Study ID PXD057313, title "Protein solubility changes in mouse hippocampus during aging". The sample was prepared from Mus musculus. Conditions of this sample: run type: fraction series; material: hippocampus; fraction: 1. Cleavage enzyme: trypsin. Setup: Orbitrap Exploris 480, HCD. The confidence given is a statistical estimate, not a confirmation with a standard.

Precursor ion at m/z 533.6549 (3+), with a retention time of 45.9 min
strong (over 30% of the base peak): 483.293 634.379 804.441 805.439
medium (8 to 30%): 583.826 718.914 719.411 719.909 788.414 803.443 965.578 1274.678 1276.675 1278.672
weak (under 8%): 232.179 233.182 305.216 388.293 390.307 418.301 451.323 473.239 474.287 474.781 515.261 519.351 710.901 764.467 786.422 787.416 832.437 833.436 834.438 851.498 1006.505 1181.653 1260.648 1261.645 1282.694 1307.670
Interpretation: (tmtpro)-ITDPSSSRK(tmtpro)
Estimated probability: 95%
Modified residues: a TMTpro tag on the N-terminus and a TMTpro tag on K9 | Formula: C56[13C]14H121N15[15N]4O22 | Calculated mass: 1597.9285 Da | Bonds covered: 4 of 8 | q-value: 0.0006 | Protein match: Lymphocyte antigen 6H (Ly6h, Q9WUC3) | Protein positions: 56-64
Annotation:
305.216 → tag ion
390.307 → a1
418.301 → b1
451.323 → y1
474.287 → y6-H2O²⁺
474.781 → y6-NH3²⁺
483.293 → y6²⁺
515.261 → internal-PSSSR
519.351 → b2
634.379 → b3
764.467 → y4-NH3
851.498 → y5-NH3
965.578 → y6
1181.653 → y8